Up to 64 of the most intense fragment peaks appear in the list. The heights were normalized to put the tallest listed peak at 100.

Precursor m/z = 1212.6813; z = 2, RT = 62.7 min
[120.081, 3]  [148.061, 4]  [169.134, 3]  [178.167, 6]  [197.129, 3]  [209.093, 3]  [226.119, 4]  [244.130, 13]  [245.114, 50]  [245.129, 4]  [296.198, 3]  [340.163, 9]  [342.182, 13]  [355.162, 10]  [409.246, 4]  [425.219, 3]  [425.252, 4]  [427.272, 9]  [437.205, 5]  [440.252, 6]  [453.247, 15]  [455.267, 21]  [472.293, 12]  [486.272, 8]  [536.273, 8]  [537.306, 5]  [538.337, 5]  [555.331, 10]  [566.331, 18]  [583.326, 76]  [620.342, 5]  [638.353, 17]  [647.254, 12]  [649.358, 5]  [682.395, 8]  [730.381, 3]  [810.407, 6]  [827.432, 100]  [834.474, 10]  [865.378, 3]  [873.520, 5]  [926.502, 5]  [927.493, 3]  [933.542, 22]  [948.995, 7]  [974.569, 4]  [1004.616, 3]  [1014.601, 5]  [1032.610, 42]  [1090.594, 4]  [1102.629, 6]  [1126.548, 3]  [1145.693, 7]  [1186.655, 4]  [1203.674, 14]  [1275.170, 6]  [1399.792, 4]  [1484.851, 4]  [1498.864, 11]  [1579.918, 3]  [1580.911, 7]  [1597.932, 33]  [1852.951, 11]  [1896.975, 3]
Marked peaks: 148.061 y(1) +E; 245.114 y(2) +P; 730.381 y(6); 827.432 y(7) +P; 926.502 y(8) +V; 453.247 b(4); 566.331 b(5) +I; 873.520 b(8) +PPL; 974.569 b(9) +T; 1102.629 b(10) +Q; 1203.674 b(11) +T; 1399.792 b(13) +PV; 1498.864 b(14) +V; 1597.932 b(15) +V; 355.162 y(3)-H2O; 810.407 y(7)-NH3; 1186.655 b(11)-NH3; 1579.918 b(15)-H2O; 1580.911 b(15)-NH3; 425.252 a(4); 538.337 a(5); 169.134 int. PV-CO; 197.129 int. PV; 226.119 int. PQ; 245.129 int. PF; 296.198 int. PVV; 340.163 int. PQN; 342.182 int. PPF; 409.246 int. PPLT; 440.252 int. PLTQ; 455.267 int. PPFL; 486.272 int. PFLQ; 537.306 int. PPLTQ; 583.326 int. PPFLQ; 638.353 int. PPLTQT; 120.081 Imm-F
Plausible peptides:
1) LPQNIPPLTQTPVVVPPFLQPE (99%)
Calculated mass: 2423.3464 Da | Cleavages seen: 12 of 21 | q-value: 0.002 | Measured neutral mass: 2423.348 Da

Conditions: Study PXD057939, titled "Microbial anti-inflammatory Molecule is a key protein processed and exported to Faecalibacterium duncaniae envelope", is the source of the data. Derived from Faecalibacterium duncaniae. Conditions of this sample: strain: A2-165; medium: BHIS-GAC (brain heart infusion, yeast extract, glucose, acetate, cysteine); material: culture supernatant; extract: Oasis HLB solid-phase extraction, 10 kDa filtrate (peptides); time: 25 h (late stationary phase). Prep note: protease digestion skipped. Note that the data were acquired on Orbitrap Fusion Lumos with HCD fragmentation.